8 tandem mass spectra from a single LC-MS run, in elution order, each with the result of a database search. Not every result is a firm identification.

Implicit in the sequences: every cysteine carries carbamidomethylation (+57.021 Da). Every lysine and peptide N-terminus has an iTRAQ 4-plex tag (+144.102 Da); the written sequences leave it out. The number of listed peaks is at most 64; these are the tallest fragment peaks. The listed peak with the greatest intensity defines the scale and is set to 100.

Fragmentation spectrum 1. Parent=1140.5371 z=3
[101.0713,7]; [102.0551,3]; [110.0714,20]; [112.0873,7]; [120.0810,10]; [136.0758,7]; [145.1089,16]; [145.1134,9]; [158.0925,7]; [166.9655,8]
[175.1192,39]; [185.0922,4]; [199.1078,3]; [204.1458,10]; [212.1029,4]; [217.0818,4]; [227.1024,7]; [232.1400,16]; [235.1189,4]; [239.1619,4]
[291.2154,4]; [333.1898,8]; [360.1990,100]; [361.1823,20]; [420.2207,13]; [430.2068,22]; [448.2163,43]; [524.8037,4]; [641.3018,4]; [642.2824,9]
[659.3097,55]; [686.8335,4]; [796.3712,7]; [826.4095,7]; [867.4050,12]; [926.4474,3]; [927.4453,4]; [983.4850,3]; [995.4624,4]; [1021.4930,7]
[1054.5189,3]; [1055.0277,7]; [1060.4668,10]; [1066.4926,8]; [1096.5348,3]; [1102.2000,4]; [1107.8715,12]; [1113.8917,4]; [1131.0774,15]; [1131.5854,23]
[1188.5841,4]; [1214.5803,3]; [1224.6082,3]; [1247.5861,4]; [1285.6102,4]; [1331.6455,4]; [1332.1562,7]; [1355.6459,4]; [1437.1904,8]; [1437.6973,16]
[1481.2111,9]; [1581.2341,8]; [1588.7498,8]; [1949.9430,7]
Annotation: imm. Q at 101.0713 | imm. E at 102.0551 | imm. H at 110.0714 | imm. R-17 at 112.0873 | imm. F at 120.0810 | cleaved tag at 145.1089 | y1-17 at 158.0925 | y1 at 175.1192 | internal SP at 185.0922 | a1 at 204.1458 | internal PN at 212.1029 | internal ES at 217.0818 | b1 at 232.1400 | internal HP at 235.1189 | a2 at 333.1898 | y3 at 360.1990 | b2 at 361.1823 | a3 at 420.2207 | b3-18 at 430.2068 | b3 at 448.2163 | b5-18 at 641.3018 | b5-17 at 642.2824 | b5 at 659.3097 | b12^2 at 686.8335 | y7 at 796.3712 | b15-98^2 at 826.4095 | y8 at 867.4050 | y19-98^2 at 926.4474 | b19-98^2 at 983.4850 | y9 at 995.4624 | b21-98^2 at 1054.5189 | b21-98^2 M+1 at 1055.0277 | b9 at 1060.4668 | y10 at 1066.4926 | y23-98^2 at 1131.0774 | y23-98^2 M+1 at 1131.5854 | y24-98^2 at 1188.5841 | b26-98^2 at 1331.6455 | b26-98^2 M+1 at 1332.1562 | y13 at 1355.6459 | y29-98^2 at 1437.1904 | y29-98^2 M+1 at 1437.6973 | b29-98^2 at 1481.2111
Shortlist:
  SESPNSQADVGRPLS[Phospho]GSGIAAFAQAHPSN[Deamidated]GQR with an M+1 precursor	90%
Theoretical neutral mass: 3417.5821 Da; Species: Mus musculus

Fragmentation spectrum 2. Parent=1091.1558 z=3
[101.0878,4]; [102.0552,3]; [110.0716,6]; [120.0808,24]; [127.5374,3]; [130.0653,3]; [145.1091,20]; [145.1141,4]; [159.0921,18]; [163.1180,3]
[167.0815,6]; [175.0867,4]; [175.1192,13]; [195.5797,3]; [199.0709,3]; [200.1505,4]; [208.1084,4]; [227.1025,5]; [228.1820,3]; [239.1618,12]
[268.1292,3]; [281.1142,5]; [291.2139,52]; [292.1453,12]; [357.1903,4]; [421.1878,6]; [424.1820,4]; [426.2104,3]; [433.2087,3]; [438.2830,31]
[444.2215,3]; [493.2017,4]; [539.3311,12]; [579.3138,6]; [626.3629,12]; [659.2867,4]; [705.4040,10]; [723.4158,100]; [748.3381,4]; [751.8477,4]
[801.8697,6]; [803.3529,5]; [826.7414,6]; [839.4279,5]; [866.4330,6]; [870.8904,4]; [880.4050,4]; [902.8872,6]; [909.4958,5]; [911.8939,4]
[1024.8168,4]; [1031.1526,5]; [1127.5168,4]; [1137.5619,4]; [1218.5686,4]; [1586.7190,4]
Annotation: imm. E at 102.0552 | imm. F at 120.0808 | cleaved tag at 145.1091 | imm. W at 159.0921 | internal PE at 227.1025 | y1 at 291.2139 | b1 at 292.1453 | b2-64 at 357.1903 | b2 at 421.1878 | internal PSTF at 433.2087 | y2 at 438.2830 | b3-64 at 444.2215 | y3 at 539.3311 | y4 at 626.3629 | y5-18 at 705.4040 | y5 at 723.4158 | b6-64 at 803.3529 | y6 at 909.4958 | b15-98^2 at 911.8939
Shortlist:
  M[Oxidation]ESTEENEDRLATSS[Phospho]PEQSWPSTFK with an M+1 precursor	35%
  M[Oxidation]ES[Phospho]TEENEDRLATSSPEQSWPSTFK with an M+1 precursor	20%
  M[Oxidation]EST[Phospho]EENEDRLATSSPEQSWPSTFK with an M+1 precursor	15%
  M[Oxidation]ESTEENEDRLATS[Phospho]SPEQSWPSTFK with an M+1 precursor	10%
The peaks do not settle the modification site.

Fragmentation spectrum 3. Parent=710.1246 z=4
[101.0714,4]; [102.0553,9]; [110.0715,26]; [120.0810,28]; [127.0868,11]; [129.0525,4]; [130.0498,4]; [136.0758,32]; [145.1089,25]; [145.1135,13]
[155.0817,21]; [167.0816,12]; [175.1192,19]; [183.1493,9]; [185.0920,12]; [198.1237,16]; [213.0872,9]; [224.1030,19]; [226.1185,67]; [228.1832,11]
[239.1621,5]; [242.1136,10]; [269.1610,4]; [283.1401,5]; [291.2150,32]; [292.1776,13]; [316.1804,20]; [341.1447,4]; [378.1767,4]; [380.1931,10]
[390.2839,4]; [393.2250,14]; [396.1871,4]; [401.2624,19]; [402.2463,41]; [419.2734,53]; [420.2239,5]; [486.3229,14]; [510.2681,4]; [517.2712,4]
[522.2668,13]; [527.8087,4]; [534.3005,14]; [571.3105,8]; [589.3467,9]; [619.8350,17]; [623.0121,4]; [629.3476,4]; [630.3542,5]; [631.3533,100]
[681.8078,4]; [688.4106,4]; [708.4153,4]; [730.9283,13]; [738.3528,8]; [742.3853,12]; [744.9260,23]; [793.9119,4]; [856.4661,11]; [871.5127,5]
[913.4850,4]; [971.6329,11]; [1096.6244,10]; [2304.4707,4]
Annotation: imm. Q at 101.0714 | imm. F at 120.0810 | internal PG-28 at 127.0868 | cleaved tag at 145.1089 | internal PG at 155.0817 | internal SP-18 at 167.0816 | internal SP at 185.0920 | internal PQ-28 at 198.1237 | internal PN[Deamidated] at 213.0872 | internal SPG-18 at 224.1030 | internal PQ at 226.1185 | internal SPG at 242.1136 | internal GPQ at 283.1401 | y1 at 291.2150 | b1 at 292.1776 | y4^2 at 316.1804 | internal QPN[Deamidated] at 341.1447 | internal PGPQ at 380.1931 | b2 at 393.2250 | internal PSGPG at 396.1871 | y2-18 at 401.2624 | y2-17 at 402.2463 | y2 at 419.2734 | y6-17^2 at 420.2239 | y3-17 at 517.2712 | y3 at 534.3005 | b4 at 589.3467 | y4 at 631.3533 | b5 at 688.4106 | y5-17 at 742.3853 | b12-98^2 at 744.9260 | b12^2 at 793.9119 | y6 at 856.4661 | y7 at 913.4850
Shortlist:
  FTPVVS[Phospho]KFSPGAPSGPGPQPN[Deamidated]QK	90%
Theoretical neutral mass: 2836.4526 Da; Species: Mus musculus

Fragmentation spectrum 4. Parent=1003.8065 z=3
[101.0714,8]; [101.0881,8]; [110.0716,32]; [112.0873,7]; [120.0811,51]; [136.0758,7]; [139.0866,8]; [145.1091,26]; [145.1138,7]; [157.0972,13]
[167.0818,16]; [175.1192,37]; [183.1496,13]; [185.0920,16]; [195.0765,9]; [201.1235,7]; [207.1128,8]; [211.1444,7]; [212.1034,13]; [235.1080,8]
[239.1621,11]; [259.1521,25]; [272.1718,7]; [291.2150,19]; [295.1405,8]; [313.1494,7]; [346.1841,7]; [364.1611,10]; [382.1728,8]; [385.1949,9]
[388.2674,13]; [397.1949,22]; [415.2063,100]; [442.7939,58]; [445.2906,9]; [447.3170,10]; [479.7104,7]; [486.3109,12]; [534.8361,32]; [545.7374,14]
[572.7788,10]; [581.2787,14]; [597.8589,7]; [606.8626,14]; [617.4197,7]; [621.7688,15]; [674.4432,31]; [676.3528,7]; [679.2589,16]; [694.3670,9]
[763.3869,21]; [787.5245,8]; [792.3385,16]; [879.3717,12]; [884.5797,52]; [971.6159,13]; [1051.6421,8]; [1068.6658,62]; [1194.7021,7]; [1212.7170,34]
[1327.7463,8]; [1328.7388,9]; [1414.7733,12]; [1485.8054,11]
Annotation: imm. R-17 at 112.0873 | imm. F at 120.0811 | cleaved tag at 145.1091 | internal SP-28 at 157.0972 | internal SP-18 at 167.0818 | y1 at 175.1192 | internal PL-28 at 183.1496 | internal SP at 185.0920 | internal IS at 201.1235 | internal SF-28 at 207.1128 | internal PL at 211.1444 | internal PN at 212.1034 | internal SF at 235.1080 | b1 at 259.1521 | internal PNT-18 at 295.1405 | internal PNT at 313.1494 | b2 at 346.1841 | b3-98 at 415.2063 | y7^2 at 442.7939 | y2 at 447.3170 | y8^2 at 486.3109 | y9^2 at 534.8361 | y11-18^2 at 597.8589 | y11^2 at 606.8626 | y4 at 617.4197 | y5 at 674.4432 | b5-98 at 679.2589 | y6 at 787.5245 | b6-98 at 792.3385 | b7-98 at 879.3717 | y7 at 884.5797 | y8 at 971.6159 | y9-17 at 1051.6421 | y9 at 1068.6658 | y11-18 at 1194.7021 | y11 at 1212.7170 | y12 at 1327.7463 | y12 M+1 at 1328.7388 | y13 at 1414.7733 | y14 at 1485.8054
Shortlist:
  NSS[Phospho]PS[Phospho]ISPNTSFASDGSPSPLGGIKR with an M+1 precursor	90%
  NSS[Phospho]PSIS[Phospho]PNTSFASDGSPSPLGGIKR with an M+1 precursor	10%
The peaks do not settle the modification site.
Theoretical neutral mass: 3007.3933 Da; Species: Mus musculus

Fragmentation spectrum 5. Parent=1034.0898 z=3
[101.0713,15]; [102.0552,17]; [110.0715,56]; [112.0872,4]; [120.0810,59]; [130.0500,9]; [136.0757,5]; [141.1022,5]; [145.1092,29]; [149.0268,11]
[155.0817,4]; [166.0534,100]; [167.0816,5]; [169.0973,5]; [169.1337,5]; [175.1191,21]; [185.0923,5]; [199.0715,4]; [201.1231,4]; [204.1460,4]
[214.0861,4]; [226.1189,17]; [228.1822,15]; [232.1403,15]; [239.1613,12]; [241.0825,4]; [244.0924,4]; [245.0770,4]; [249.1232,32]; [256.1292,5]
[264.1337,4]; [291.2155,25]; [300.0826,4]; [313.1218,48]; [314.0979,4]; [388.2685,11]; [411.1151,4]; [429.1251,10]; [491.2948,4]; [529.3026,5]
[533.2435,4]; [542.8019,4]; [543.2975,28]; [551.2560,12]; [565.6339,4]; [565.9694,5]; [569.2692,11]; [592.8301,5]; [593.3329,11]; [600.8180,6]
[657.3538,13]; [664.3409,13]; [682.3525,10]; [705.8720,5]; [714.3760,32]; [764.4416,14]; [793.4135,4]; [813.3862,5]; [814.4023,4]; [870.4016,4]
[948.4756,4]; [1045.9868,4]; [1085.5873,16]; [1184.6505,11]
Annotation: imm. Q at 101.0713 | imm. E at 102.0552 | imm. F at 120.0810 | imm. Y at 136.0757 | cleaved tag at 145.1092 | y1 at 166.0534 | internal SL at 201.1231 | a1 at 204.1460 | b1 at 232.1403 | internal EN at 244.0924 | internal DE at 245.0770 | y2-64 at 249.1232 | y2 at 313.1218 | b7^2 at 543.2975 | b4-18 at 551.2560 | b4 at 569.2692 | b8^2 at 592.8301 | b8^2 M+1 at 593.3329 | b9^2 at 657.3538 | b5-18 at 664.3409 | b5 at 682.3525 | b10-17^2 at 705.8720 | b10^2 at 714.3760 | b6 at 813.3862 | b12-98^2 at 814.4023 | b7 at 1085.5873 | b8 at 1184.6505
Shortlist:
  SYSSLMKVENMS[Phospho]SNQDGNDSDEFM[Oxidation] with an M+1 precursor	40%
  SYSSLMKVENMSSNQDGNDS[Phospho]DEFM[Oxidation] with an M+1 precursor	30%
  SYSSLMKVENMSS[Phospho]NQDGNDSDEFM[Oxidation] with an M+1 precursor	10%
The peaks do not settle the modification site.

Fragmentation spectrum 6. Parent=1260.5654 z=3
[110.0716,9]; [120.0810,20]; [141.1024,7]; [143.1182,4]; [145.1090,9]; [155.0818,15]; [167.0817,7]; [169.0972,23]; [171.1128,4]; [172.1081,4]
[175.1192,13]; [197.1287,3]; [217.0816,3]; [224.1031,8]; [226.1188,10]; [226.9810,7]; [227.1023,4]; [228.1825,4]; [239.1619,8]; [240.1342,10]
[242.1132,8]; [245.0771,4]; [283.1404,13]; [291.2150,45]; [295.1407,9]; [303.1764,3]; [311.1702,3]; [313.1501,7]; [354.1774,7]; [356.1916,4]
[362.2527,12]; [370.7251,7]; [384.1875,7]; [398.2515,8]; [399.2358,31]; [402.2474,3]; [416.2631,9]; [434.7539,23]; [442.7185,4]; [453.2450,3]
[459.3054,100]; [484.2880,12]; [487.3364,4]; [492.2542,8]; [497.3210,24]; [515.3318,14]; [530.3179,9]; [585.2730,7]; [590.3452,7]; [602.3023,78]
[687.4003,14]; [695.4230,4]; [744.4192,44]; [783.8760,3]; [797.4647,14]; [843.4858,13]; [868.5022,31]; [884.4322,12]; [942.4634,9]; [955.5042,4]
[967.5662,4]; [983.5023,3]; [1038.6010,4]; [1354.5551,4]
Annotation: imm. F at 120.0810 | internal PA-28 at 141.1024 | cleaved tag at 145.1090 | internal PG at 155.0818 | internal PA at 169.0972 | internal SE at 217.0816 | internal ED at 245.0771 | internal PGQ at 283.1404 | y1 at 291.2150 | y2 at 362.2527 | b7^2 at 442.7185 | y3 at 459.3054 | b8^2 at 492.2542 | b4-17 at 585.2730 | y4 at 590.3452 | b4 at 602.3023 | y5 at 687.4003 | y6 at 744.4192 | y7 at 843.4858 | b7 at 884.4322 | a8 at 955.5042 | b8 at 983.5023 | b23^2 at 1354.5551
Shortlist:
  GREDPGQVSSFFNSEEAES[Phospho]GEDEDIVGPMPAK with an M+1 precursor	55%
  GREDPGQVSSFFNS[Phospho]EEAESGEDEDIVGPMPAK with an M+1 precursor	10%
  GREDPGQVSSFFN[Deamidated]SEEAES[Phospho]GEDEDIVGPMPAK	10%
  GREDPGQVSS[Phospho]FFNSEEAESGEDEDIVGPMPAK with an M+1 precursor	5%
Species: Mus musculus

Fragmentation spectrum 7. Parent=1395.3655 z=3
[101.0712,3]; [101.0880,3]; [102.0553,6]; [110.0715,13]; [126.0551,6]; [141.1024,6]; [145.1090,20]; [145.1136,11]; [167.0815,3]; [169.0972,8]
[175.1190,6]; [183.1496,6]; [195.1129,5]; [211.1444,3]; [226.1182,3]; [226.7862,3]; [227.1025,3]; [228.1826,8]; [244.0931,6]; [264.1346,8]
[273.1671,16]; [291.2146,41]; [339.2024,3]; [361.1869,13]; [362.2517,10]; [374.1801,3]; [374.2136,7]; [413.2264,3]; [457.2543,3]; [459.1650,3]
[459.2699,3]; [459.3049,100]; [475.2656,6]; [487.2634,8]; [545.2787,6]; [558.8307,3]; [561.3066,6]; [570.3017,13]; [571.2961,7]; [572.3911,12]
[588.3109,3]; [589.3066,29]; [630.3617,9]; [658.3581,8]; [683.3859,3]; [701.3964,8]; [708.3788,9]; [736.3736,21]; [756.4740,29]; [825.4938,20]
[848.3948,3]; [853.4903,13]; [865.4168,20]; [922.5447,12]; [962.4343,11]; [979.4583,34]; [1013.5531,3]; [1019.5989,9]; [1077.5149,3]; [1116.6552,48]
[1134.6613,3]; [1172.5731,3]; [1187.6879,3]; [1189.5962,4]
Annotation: imm. Q at 101.0712 | imm. E at 102.0553 | internal AP-28 at 141.1024 | cleaved tag at 145.1090 | internal AP at 169.0972 | internal PI-28 at 183.1496 | internal PP at 195.1129 | internal PI at 211.1444 | internal EN at 244.0931 | b1 at 273.1671 | y1 at 291.2146 | internal AVAP at 339.2024 | y2 at 362.2517 | b2 at 374.2136 | b3-18 at 457.2543 | internal PPPS[Phospho] at 459.1650 | y3 at 459.3049 | b3 at 475.2656 | y10-98^2 at 558.8307 | a4 at 561.3066 | b4-18 at 571.2961 | y4 at 572.3911 | b4 at 589.3066 | a5 at 708.3788 | b5 at 736.3736 | y6 at 756.4740 | y7-98 at 825.4938 | b6-17 at 848.3948 | b6 at 865.4168 | y8-98 at 922.5447 | b7-17 at 962.4343 | b7 at 979.4583 | y9-98 at 1019.5989 | y10-98 at 1116.6552 | b9-17 at 1172.5731 | y11-98 at 1187.6879 | b9 at 1189.5962
Shortlist:
  QTTNFENPIYAEMDTEQKEAVAVAPPPS[Phospho]PSLPAK with an M+1 precursor	95%
Theoretical neutral mass: 4182.0598 Da; Species: Mus musculus

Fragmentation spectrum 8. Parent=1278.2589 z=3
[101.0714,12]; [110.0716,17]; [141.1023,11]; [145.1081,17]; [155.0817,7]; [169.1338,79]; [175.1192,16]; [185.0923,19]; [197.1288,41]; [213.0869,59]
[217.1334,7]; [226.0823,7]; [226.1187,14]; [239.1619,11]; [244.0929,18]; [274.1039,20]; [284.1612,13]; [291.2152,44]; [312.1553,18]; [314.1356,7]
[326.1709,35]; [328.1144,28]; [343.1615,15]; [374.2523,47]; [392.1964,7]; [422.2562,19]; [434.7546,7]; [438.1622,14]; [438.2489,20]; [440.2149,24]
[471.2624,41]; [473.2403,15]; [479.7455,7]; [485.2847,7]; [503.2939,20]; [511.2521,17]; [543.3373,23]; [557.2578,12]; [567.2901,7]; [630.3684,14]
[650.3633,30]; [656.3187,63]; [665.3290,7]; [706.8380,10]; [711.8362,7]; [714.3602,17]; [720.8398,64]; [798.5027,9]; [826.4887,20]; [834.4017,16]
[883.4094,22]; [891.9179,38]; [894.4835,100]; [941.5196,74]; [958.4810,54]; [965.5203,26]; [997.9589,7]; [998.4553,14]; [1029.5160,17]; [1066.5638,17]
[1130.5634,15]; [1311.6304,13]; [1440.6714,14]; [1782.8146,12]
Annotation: imm. Q at 101.0714 | cleaved tag at 145.1081 | internal SPV at 284.1612 | y1 at 291.2152 | internal PVD at 312.1553 | internal PVE at 326.1709 | internal DPD at 328.1144 | internal VQD at 343.1615 | y2-64 at 374.2523 | internal PFF at 392.1964 | y2 at 438.2489 | internal VQDP at 440.2149 | b7^2 at 471.2624 | y6^2 at 479.7455 | y3-64 at 503.2939 | internal PVENA at 511.2521 | b3 at 543.3373 | y3 at 567.2901 | b4 at 630.3684 | y4-64 at 650.3633 | b11-98^2 at 656.3187 | y4 at 714.3602 | b12-98^2 at 720.8398 | b6 at 826.4887 | b14-98^2 at 834.4017 | b15-98^2 at 891.9179 | y6-64 at 894.4835 | b7 at 941.5196 | y6 at 958.4810 | y7-64 at 965.5203 | b17-98^2 at 997.9589 | b17-98^2 M+1 at 998.4553 | y7 at 1029.5160 | y8-64 at 1066.5638 | y8 at 1130.5634 | b11-98 at 1311.6304 | b12-98 at 1440.6714 | b15-98 at 1782.8146
Shortlist:
  LERSPVDES[Phospho]GDEVQDPDVPVENATAPFFEM[Oxidation]K with an M+1 precursor	99%
Theoretical neutral mass: 3830.7478 Da

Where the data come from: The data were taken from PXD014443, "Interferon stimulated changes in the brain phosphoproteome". Material from Mus musculus was analysed. Conditions of this sample: material: primary astrocytes; extract: singly phosphorylated peptides; fraction: 2. Proteins were subjected to digestion with trypsin. Acquisition instrument: Q Exactive.